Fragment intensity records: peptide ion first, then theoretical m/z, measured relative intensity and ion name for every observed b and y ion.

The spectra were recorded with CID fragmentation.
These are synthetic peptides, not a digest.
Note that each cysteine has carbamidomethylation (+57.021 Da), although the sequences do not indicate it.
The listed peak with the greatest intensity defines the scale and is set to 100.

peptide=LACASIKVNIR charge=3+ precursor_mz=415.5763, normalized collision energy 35
175.1190	2	y1
185.1284	18	b2
251.1608	1	y4^2
288.2030	1	y2
315.2083	3	y5^2
345.1591	8	b3
402.2459	5	y3
415.2664	1	y7^2
416.1962	1	b4
422.2415	1	b8^2
450.7849	19	y8^2
479.2629	1	b9^2
501.3144	7	y4
503.2282	1	b5
566.3188	100	y10^2
616.3123	1	b6
629.4093	3	y5
742.4934	1	y6
744.4073	1	b7
829.5254	1	y7
843.4757	1	b8
900.5625	1	y8
957.5186	1	b9

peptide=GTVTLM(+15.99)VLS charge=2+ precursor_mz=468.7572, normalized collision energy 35
159.0764	9	b2
219.1339	3	y2
258.1448	13	b3
318.2024	13	y3
359.1925	29	b4
472.2766	1	b5
578.3218	48	y5
619.3120	27	b6
679.3695	100	y6
718.3804	7	b7
778.4379	43	y7

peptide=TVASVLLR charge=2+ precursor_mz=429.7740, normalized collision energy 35
175.1190	1	y1
201.1234	33	b2
250.6814	1	y4^2
272.1605	6	b3
288.2030	4	y2
294.1974	1	y5^2
329.7159	2	y6^2
359.1925	2	b4
379.2502	1	y7^2
401.2871	10	y3
458.2609	3	b5
500.3555	4	y4
571.3450	2	b6
587.3875	9	y5
658.4246	100	y6
684.4291	1	b7
757.4930	1	y7

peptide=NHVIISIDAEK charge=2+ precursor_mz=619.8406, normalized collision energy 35
252.1091	40	b2
276.1554	1	y2
288.1554	2	y5^2
289.1765	1	b5^2
331.6714	1	y6^2
347.1925	8	y3
351.1775	46	b3
389.2345	1	b7^2
446.7480	1	b8^2
462.2195	5	y4
464.2616	18	b4
482.2665	1	b9^2
494.2897	1	y9^2
546.7878	1	b10^2
562.8192	14	y10^2
575.3035	5	y5
577.3456	12	b5
662.3356	24	y6
664.3777	3	b6
775.4196	39	y7
777.4617	2	b7
888.5037	100	y8
892.4887	8	b8
963.5258	2	b9
987.5721	76	y9
1092.5684	5	b10

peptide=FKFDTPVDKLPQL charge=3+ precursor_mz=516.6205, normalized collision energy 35
212.1232	1	b3^2
260.1605	2	y2
276.1707	1	b2
320.1605	1	b5^2
357.2133	10	y3
368.6869	17	b6^2
406.7475	1	y7^2
418.2211	22	b7^2
423.2391	1	b3
455.2738	13	y8^2
470.2973	4	y4
475.7346	4	b8^2
505.7977	2	y9^2
538.2660	2	b4
539.7820	3	b9^2
563.3112	1	y10^2
596.3240	13	b10^2
598.3923	3	y5
636.8453	2	y11^2
639.3137	9	b5
644.8505	5	b11^2
700.8928	4	y12^2
708.8797	100	b12^2
713.4192	22	y6
736.3665	2	b6
812.4876	3	y7
835.4349	1	b7
909.5404	1	y8
950.4618	1	b8
1078.5568	1	b9
1191.6409	1	b10
1272.6835	1	y11

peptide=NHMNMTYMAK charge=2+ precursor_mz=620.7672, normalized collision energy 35
218.1499	7	y2
252.1091	35	b2
307.1544	3	y5^2
349.1904	5	y3
365.1440	7	b6^2
383.1496	16	b3
446.6757	9	b7^2
495.2163	6	y8^2
497.1925	25	b4
512.1959	15	b8^2
512.2537	15	y4
563.7457	35	y9^2
613.3014	65	y5
628.2330	5	b5
729.2807	13	b6
744.3419	11	y6
858.3848	54	y7
892.3440	8	b7
989.4253	100	y8
1023.3845	11	b8
1094.4216	20	b9

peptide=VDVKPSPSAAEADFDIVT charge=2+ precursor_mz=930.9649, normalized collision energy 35
314.1711	3	b3
332.2180	1	y3
441.2400	1	b9^2
442.2660	4	b4
447.2449	2	y4
476.7585	1	b10^2
539.3188	1	b5
541.2798	2	b11^2
576.7984	1	b12^2
594.3134	2	y5
626.3508	7	b6
634.3119	4	b13^2
707.8461	3	b14^2
709.3403	1	y6
765.3596	44	b15^2
774.3831	3	y15^2
780.3774	3	y7
810.4356	4	b8
821.9016	100	b16^2
823.9172	25	y16^2
871.4358	87	b17^2
881.4307	12	y17^2
881.4727	12	b9
909.4200	4	y8
952.5098	12	b10
980.4571	3	y9
1051.4943	2	y10
1081.5524	18	b11
1138.5262	1	y11
1152.5895	16	b12
1235.5790	5	y12
1267.6165	11	b13
1322.6111	1	y13
1414.6849	7	b14
1419.6638	14	y14
1529.7118	10	b15
1547.7588	1	y15
1642.7959	8	b16
1646.8271	1	y16
1741.8643	1	b17
1761.8541	1	y17